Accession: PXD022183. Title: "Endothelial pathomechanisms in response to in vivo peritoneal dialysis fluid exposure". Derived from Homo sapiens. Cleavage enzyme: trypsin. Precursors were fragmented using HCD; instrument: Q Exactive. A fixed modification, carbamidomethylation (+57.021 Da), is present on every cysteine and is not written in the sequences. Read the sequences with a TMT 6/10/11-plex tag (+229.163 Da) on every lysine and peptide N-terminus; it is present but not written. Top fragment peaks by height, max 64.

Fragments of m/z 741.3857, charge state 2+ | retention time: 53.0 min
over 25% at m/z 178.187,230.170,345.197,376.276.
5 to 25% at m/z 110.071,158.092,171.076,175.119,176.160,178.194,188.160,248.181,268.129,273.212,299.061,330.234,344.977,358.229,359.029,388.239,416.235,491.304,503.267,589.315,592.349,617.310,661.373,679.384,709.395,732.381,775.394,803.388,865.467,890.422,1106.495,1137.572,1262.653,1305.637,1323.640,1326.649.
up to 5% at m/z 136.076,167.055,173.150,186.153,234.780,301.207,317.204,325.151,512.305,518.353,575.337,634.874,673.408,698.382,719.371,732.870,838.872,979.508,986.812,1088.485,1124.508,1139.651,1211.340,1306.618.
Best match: DASNWSTDK
Est. probability: 99%
Modified residues: only the fixed ones | Precursor error: +0.3 ppm | Backbone bonds with an ion: 8 of 8 | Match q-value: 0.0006 | Source protein: Activator of 90 kDa heat shock protein ATPase homolog 1 (AHSA1, O95433) | Position in protein: 31-39 | Species: Homo sapiens | Stretches of unproven order: none
Assigned peaks: 376.276 -> y1, 491.304 -> y2, 592.349 -> y3, 679.384 -> y4, 865.467 -> y5, 979.508 -> y6, 1137.572 -> y8, 345.197 -> b1, 416.235 -> b2, 503.267 -> b3, 617.310 -> b4, 803.388 -> b5, 890.422 -> b6, 1106.495 -> b8, 661.373 -> y4-H2O, 1088.485 -> b8-H2O, 317.204 -> a1, 388.239 -> a2, 589.315 -> a4, 775.394 -> a5, 732.381 -> precursor-H2O^2, 732.870 -> precursor-NH3^2, 230.170 -> intact tag